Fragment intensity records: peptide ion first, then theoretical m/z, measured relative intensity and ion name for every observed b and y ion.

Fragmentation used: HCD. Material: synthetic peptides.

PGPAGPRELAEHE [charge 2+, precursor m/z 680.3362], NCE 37
148.060 3 y_1
155.081 22 b_2
252.134 4 b_3
285.119 85 y_2
323.171 7 b_4
414.162 10 y_3
473.759 3 b_10++
485.199 3 y_4
538.280 7 b_11++
603.299 17 y_11++
606.810 11 b_12++
631.810 19 y_12++
762.389 3 b_8
875.473 4 b_9
946.510 20 b_10
980.480 7 y_8
1037.501 17 y_9
1075.553 100 b_11
1108.538 8 y_10
1205.591 8 y_11
1262.612 16 y_12

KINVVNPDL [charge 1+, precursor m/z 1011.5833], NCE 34
242.186 4 b_2
247.129 2 y_2
344.182 41 y_3
356.229 20 b_3
455.298 56 b_4
458.225 18 y_4
554.366 100 b_5
668.409 53 b_6
765.462 7 b_7
880.489 9 b_8

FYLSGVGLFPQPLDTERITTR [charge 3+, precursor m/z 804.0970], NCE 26
175.119 1 y_1
311.139 35 b_2
323.703 1 y_5++
377.214 1 y_3
424.223 8 b_3
438.749 1 y_7++
490.298 1 y_4
496.262 1 y_8++
511.255 4 b_4
568.277 3 b_5
601.330 3 y_10++
646.399 1 y_5
665.360 1 y_11++
667.345 7 b_6
713.886 42 y_12++
724.366 2 b_7
787.420 35 y_13++
837.451 2 b_8
843.962 15 y_14++
872.473 100 y_15++
876.490 3 y_7
922.007 17 y_16++
950.518 33 y_17++
984.519 2 b_9
994.034 58 y_18++
1050.576 29 y_19++
1132.108 1 y_20++
1201.654 1 y_10
1426.765 1 y_12

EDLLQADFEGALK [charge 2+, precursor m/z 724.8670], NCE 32
147.113 22 y_1
245.077 100 b_2
260.197 22 y_2
331.234 9 y_3
358.161 73 b_3
388.255 33 y_4
390.200 3 y_7++
471.245 8 b_4
517.298 13 y_5
599.304 4 b_5
664.366 23 y_6
779.393 30 y_7
850.430 71 y_8
978.489 44 y_9
1091.573 23 y_10
1204.657 3 y_11